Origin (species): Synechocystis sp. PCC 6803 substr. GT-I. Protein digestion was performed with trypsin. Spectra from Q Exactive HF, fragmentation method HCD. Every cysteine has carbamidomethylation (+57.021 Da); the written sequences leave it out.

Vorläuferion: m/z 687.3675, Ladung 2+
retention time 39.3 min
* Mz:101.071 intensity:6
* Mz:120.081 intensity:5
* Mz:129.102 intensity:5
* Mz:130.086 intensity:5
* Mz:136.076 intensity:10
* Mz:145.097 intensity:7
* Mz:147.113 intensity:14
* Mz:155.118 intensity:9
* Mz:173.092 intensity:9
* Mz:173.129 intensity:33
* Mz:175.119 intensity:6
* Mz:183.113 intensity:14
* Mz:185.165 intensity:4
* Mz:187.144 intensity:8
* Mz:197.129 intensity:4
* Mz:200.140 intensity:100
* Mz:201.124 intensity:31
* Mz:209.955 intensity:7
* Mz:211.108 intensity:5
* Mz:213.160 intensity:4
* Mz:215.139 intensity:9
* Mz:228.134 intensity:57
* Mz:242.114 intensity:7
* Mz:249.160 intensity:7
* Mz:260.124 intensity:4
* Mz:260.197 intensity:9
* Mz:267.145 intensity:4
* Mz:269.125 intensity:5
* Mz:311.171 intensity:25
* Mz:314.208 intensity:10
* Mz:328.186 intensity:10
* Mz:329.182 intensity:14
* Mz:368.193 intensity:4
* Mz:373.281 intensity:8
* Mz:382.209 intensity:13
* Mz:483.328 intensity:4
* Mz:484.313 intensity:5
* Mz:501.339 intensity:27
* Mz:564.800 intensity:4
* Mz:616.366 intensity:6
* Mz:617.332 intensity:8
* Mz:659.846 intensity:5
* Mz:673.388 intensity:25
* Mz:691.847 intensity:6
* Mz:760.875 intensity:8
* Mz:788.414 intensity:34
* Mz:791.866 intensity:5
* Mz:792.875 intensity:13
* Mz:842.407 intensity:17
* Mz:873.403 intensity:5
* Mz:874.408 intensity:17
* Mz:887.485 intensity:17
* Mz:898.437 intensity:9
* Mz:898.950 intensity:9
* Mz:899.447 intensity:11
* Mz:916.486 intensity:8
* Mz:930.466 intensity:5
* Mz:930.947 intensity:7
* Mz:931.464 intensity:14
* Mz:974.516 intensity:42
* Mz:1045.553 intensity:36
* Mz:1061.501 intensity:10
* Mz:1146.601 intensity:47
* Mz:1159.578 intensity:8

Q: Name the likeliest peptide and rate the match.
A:
* NLTASVDGN(deam)QILK: 99%

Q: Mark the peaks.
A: [(200.140, "a2"), (228.134, "b2"), (1146.601, "y11"), (974.516, "y9"), (1045.553, "y10"), (788.414, "y7"), (501.339, "y4"), (311.171, "b3-H2O"), (673.388, "y6"), (887.485, "y8"), (329.182, "b3"), (147.113, "y1"), (382.209, "b4-H2O"), (173.092, "int. TA"), (260.197, "y2"), (215.139, "int. LT"), (187.144, "int. LT-CO"), (373.281, "y3"), (145.097, "int. TA-CO"), (242.114, "int. TAS-H2O"), (616.366, "y5"), (101.071, "Imm-Q"), (873.403, "b9"), (130.086, "y1-NH3"), (129.102, "y1-H2O"), (211.108, "b2-NH3"), (484.313, "y4-NH3"), (197.129, "int. LT-H2O"), (564.800, "y11-H2O(2+)"), (260.124, "int. TAS"), (483.328, "y4-H2O")]

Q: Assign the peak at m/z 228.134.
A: You are looking at b2 at m/z 228.134, which corresponds to the first 2 residues (NL), charge 1+.

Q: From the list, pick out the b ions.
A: b2, b3 and b9.

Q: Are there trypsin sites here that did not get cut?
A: The peptide contains none.

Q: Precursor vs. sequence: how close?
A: The error is +0.5 ppm relative to the theoretical m/z of 687.3672.